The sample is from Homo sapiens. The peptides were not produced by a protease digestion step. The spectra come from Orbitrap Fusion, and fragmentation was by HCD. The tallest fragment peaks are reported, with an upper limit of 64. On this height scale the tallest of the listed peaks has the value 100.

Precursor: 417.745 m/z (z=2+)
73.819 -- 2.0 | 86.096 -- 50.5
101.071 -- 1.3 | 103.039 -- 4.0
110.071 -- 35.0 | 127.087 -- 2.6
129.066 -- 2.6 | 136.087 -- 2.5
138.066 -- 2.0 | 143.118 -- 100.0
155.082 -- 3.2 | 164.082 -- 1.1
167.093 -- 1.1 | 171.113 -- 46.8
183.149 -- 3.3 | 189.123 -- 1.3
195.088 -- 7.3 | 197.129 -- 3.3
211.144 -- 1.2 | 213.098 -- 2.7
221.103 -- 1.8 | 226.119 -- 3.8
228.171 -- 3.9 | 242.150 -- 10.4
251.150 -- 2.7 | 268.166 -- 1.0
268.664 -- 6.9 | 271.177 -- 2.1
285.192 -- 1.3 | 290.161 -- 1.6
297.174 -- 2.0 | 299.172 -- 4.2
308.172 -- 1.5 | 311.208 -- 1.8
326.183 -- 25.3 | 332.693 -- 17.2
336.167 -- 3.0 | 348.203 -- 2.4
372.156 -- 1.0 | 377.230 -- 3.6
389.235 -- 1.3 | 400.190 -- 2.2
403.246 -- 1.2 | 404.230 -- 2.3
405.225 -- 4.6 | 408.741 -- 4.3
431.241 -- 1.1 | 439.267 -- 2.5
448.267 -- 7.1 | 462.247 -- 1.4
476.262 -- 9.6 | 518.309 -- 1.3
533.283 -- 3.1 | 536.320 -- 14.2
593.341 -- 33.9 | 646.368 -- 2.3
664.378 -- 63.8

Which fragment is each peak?
189.123 -> y2; 326.183 -> y3; 439.267 -> y4; 536.320 -> y5; 268.664 -> y5^2+; 593.341 -> y6; 297.174 -> y6^2+; 664.378 -> y7; 332.693 -> y7^2+; 389.235 -> y8^2+; 171.113 -> b2; 242.150 -> b3; 299.172 -> b4; 646.368 -> b7; 308.172 -> y3-H2O; 143.118 -> a2; 271.177 -> a4; 408.741 -> precursor-H2O^2+; 101.071 -> int(AG-CO); 127.087 -> int(GP-CO); 129.066 -> int(AG); 155.082 -> int(GP); 167.093 -> int(HG-CO); 183.149 -> int(PL-CO); 195.088 -> int(HG); 211.144 -> int(PL); 226.119 -> int(AGP); 251.150 -> int(LH); 268.166 -> int(GPL); 348.203 -> int(PLH); 405.225 -> int(GPLH); 86.096 -> immonium L/I; 110.071 -> immonium H

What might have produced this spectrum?
GLAGPLHGL [near certain, 98%]

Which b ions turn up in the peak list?
b2, b3, b4 and b7.